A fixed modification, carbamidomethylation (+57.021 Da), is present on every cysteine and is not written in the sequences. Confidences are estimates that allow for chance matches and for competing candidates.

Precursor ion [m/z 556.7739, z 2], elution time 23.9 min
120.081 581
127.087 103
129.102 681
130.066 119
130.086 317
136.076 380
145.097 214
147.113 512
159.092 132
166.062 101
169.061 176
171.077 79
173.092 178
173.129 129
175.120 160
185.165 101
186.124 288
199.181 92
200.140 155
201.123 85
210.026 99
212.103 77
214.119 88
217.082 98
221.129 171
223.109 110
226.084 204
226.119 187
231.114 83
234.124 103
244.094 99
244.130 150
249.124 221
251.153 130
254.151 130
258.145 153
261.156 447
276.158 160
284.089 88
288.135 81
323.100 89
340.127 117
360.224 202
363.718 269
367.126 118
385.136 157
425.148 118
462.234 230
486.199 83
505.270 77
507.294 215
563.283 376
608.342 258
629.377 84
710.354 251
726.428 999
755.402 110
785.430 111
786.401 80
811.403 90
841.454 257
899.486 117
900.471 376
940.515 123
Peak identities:
147.113 → y1 +K
261.156 → y2 +N
360.224 → y3 +V
507.294 → y4 +F
254.151 → y4++
608.342 → y5 +T
244.094 → b2 +EN
129.102 → y1-H2O
130.086 → y1-NH3
244.130 → y2-NH3
226.084 → b2-H2O
340.127 → b3-H2O
120.081 → imm. F
Call: ENNFTFVNK
Reliability: near certain, 99%
Modified residues: none
Calculated monoisotopic mass: 1111.5298 Da
Precursor error: +3.1 ppm
Backbone bonds with an ion: 6 of 8
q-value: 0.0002
Residues the ladder does not order: E1-N2, N3-F4
Likely co-fragmented peptide: EGDTFTWEK [z=2] - y2 276.158, y3 462.234, y4 563.283, y5 710.354, y6 811.403

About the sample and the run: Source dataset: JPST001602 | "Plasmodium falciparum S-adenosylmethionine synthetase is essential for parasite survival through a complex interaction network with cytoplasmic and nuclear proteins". Enzyme used for proteolysis: trypsin. The peptide ions were fragmented by HCD.